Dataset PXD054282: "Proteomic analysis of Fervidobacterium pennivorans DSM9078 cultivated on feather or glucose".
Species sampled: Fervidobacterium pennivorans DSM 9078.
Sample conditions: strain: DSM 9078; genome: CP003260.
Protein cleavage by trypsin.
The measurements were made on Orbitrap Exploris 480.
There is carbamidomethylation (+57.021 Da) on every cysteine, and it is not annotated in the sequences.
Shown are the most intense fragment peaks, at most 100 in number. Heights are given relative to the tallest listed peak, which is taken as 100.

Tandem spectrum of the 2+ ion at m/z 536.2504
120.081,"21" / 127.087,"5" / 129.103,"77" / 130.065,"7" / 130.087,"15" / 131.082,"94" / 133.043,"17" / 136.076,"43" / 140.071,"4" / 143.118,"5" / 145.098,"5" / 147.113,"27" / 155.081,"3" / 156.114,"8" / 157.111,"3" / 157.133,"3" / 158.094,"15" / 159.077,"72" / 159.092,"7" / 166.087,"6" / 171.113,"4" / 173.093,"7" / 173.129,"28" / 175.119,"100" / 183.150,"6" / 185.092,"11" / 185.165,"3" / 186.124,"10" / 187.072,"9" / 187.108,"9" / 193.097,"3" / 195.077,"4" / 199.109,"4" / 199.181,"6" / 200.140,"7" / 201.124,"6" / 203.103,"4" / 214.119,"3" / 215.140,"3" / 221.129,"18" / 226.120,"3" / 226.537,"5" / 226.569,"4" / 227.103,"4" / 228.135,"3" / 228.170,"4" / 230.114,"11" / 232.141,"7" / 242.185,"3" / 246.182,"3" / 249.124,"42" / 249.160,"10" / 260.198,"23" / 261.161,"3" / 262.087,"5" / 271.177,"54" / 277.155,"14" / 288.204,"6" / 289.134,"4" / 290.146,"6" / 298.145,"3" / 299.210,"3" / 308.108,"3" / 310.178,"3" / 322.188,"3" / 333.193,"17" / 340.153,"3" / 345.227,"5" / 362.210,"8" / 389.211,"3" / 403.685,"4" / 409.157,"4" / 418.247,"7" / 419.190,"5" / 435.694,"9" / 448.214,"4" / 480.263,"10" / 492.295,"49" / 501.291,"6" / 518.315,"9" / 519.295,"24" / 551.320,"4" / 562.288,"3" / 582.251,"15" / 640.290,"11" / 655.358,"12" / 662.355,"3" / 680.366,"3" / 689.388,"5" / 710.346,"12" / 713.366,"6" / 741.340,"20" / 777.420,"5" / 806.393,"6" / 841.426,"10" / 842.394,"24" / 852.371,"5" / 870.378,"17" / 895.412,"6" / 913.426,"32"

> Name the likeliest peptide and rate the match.
SAATTCFWK [0.99]

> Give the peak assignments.
120.081 -> imm(F), 129.103 -> y1-H2O, 130.087 -> y1-NH3, 131.082 -> a2, 133.043 -> imm(C(cam)), 147.113 -> y1, 159.077 -> b2, 159.092 -> imm(W), 230.114 -> b3, 333.193 -> y2, 409.157 -> TCF internal, 448.214 -> y7-H2O++, 480.263 -> y3, 640.290 -> y4, 741.340 -> y5, 842.394 -> y6, 895.412 -> y7-H2O, 913.426 -> y7

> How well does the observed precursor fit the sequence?
+0.7 ppm, based on a calculated m/z of 536.2500.